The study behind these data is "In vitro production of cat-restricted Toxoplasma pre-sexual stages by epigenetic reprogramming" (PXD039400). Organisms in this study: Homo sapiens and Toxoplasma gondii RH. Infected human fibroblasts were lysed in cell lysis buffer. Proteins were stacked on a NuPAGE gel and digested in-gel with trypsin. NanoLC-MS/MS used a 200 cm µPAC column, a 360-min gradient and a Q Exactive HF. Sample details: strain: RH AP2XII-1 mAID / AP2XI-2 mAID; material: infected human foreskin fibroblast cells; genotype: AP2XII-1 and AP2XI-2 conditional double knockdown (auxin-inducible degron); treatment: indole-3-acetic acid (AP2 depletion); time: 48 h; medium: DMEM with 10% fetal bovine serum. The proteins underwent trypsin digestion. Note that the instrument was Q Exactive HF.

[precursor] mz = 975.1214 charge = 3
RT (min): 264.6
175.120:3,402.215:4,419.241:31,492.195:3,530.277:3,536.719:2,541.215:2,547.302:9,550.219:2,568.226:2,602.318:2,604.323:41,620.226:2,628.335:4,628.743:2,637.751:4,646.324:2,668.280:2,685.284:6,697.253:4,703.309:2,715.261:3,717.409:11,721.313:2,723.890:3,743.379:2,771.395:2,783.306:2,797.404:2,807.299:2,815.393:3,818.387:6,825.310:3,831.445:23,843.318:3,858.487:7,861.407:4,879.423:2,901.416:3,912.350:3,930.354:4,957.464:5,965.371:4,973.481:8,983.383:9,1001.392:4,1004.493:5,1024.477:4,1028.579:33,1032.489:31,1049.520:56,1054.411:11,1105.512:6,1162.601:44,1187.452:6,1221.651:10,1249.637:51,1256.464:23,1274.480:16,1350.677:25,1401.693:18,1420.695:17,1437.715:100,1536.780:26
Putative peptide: TTSDYM[Oxidation]QSAADSLVSTSLW[Dioxidation]NIGQPFR, probability 0.90
Elemental formula: C125H191N33O46S
Error: +2.8 ppm
Bond coverage: 19 of 25
Neutral mass: 2922.342 Da
Identified fragments: [(175.120, "y1"), (419.241, "y3"), (547.302, "y4"), (604.323, "y5"), (717.409, "y6"), (831.445, "y7"), (1049.520, "y8"), (1162.601, "y9"), (1249.637, "y10"), (1350.677, "y11"), (1437.715, "y12"), (1536.780, "y13"), (568.226, "b5"), (715.261, "b6"), (843.318, "b7"), (930.354, "b8"), (1001.392, "b9"), (1187.452, "b11"), (1274.480, "b12"), (402.215, "y3-NH3"), (530.277, "y4-NH3"), (1032.489, "y8-NH3"), (1420.695, "y12-NH3"), (550.219, "b5-H2O"), (697.253, "b6-H2O"), (825.310, "b7-H2O"), (912.350, "b8-H2O"), (983.383, "b9-H2O"), (1054.411, "b10-H2O"), (1256.464, "b12-H2O")]